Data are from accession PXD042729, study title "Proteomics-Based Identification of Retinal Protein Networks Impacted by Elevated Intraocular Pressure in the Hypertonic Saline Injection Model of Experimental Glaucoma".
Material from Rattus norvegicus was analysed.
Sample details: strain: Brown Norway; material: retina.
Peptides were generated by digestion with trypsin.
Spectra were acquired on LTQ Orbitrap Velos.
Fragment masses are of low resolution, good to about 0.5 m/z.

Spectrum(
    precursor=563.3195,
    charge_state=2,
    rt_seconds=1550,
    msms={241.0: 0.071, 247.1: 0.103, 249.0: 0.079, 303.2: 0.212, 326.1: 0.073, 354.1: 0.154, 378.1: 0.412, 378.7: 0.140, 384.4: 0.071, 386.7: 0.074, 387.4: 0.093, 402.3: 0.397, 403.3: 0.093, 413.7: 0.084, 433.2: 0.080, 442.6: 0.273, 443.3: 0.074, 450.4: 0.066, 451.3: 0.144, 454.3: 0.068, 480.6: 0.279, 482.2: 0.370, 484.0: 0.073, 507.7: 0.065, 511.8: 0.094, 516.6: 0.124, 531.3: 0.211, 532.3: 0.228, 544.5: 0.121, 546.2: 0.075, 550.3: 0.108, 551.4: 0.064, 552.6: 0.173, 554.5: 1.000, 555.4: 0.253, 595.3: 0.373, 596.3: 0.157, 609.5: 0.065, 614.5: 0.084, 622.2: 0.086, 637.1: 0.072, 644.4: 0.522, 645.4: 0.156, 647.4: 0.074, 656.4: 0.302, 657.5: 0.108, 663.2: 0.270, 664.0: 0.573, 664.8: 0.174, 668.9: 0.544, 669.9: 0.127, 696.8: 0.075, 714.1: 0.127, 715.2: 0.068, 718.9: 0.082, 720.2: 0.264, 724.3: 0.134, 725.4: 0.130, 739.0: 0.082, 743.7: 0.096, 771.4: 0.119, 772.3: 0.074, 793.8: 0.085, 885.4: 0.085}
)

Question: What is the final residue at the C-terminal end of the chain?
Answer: That is arginine (R).

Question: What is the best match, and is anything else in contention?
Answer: [Gln->pyro-Glu]-QLEQLEVKR 99%

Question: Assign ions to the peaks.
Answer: 303.2: y2 | 326.1: a3 | 354.1: b3 | 384.4: y3-H2O | 386.7: y6(2+) | 402.3: y3 | 403.3: y3+i | 451.3: y7(2+) | 454.3: a4 | 482.2: b4 | 507.7: y8(2+) | 531.3: y4 | 554.5: precursor-H2O(2+) | 595.3: b5 | 596.3: b5+i | 644.4: y5 | 645.4: y5+i | 724.3: b6